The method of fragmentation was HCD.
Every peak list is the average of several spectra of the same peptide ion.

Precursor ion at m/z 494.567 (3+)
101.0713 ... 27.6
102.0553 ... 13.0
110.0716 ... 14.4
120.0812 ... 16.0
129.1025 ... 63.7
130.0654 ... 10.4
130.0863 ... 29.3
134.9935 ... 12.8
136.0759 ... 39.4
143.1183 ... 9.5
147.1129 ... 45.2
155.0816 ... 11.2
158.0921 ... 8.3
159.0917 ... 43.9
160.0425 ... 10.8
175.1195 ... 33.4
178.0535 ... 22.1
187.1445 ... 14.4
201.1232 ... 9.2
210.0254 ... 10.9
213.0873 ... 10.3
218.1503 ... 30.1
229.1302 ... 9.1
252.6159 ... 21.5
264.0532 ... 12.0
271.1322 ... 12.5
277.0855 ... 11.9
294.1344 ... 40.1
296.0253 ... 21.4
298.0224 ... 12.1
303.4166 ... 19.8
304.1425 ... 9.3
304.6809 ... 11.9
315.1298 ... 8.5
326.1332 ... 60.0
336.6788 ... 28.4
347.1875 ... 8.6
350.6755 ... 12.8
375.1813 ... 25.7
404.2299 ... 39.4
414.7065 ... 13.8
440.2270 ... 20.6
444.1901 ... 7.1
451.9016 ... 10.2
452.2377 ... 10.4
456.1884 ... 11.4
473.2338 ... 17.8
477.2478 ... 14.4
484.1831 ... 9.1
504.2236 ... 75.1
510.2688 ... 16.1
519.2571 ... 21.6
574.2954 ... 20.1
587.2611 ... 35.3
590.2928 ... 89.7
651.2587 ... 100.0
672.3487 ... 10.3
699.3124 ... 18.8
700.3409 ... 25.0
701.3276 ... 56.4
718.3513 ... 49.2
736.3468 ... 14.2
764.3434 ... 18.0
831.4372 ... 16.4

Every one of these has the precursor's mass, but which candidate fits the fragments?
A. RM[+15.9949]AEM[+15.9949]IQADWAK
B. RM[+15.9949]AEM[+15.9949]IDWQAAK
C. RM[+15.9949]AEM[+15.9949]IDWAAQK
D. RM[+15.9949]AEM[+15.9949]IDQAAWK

Option: A; peptide: RM[+15.9949]AEM[+15.9949]IQADWAK.

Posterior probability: 99%
Peak annotations:
b(5): 651.2587
y(5): 590.2928
b(4): 504.2236
y(1)-H2O: 129.1025
b(5)^2: 326.1332
y(6)-NH3: 701.3276
y(6): 718.3513
y(1): 147.1129
immonium W: 159.0917
y(3): 404.2299
b(5)-CH4SO: 587.2611
y(2): 218.1503
y(1)-NH3: 130.0863
immonium Q: 101.0713
b(3): 375.1813
y(6)-H2O: 700.3409
y(4): 519.2571
b(4)^2: 252.6159
b(4)-CH4SO: 440.2270
b(6): 764.3434
parent-CH4SO^3: 473.2338
y(7): 831.4372
a(6): 736.3468
immonium E: 102.0553
y(6)-H2O^2: 350.6755
internal EM[+15.9949]: 277.0855
b(2): 304.1425
y(2)-NH3: 201.1232
a(3): 347.1875
internal QAD: 315.1298
internal ADWA: 444.1901